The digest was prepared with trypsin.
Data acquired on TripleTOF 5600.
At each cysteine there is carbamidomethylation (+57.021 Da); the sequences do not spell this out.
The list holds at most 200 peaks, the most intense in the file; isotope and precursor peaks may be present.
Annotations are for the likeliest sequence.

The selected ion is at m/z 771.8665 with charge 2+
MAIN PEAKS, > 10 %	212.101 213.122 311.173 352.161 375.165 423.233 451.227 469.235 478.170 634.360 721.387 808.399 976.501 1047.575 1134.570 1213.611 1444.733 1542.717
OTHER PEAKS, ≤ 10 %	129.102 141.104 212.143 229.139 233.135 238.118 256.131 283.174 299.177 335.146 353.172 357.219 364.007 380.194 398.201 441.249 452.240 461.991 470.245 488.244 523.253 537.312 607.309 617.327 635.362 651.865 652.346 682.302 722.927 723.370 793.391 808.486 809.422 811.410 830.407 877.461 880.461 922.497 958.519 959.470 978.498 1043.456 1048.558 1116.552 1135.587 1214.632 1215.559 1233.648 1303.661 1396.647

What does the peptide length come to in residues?
It contains 15 residues.

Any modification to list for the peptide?
Yes, it bears phosphorylation on S3.

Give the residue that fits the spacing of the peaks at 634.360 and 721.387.
The observed gap, 87.027, agrees with the residue mass of serine (S), 87.032.

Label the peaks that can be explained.
  537.312 y4
  634.360 y5 +P
  721.387 y6 +S
  976.501 y9 +PAS
  1134.570 y11 +SA
  1233.648 y12 +V
  617.327 y12^2
  129.102 y1-18
  357.219 y3-17
  959.470 y9-17
  1116.552 y11-18
  212.101 b3-98
  311.173 b4-98
  398.201 b5-98
  478.170 b5-18
  469.235 b6-98
  811.410 b10-98
  1542.717 p
  238.118 internal SAP-18
  256.131 internal SAP
  375.165 internal PYN
  635.362 y5 13C

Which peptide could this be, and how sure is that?
1. AAS[+79.9663]VSAPASSPYNLK, firm, 99%

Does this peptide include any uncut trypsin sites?
Zero missed sites.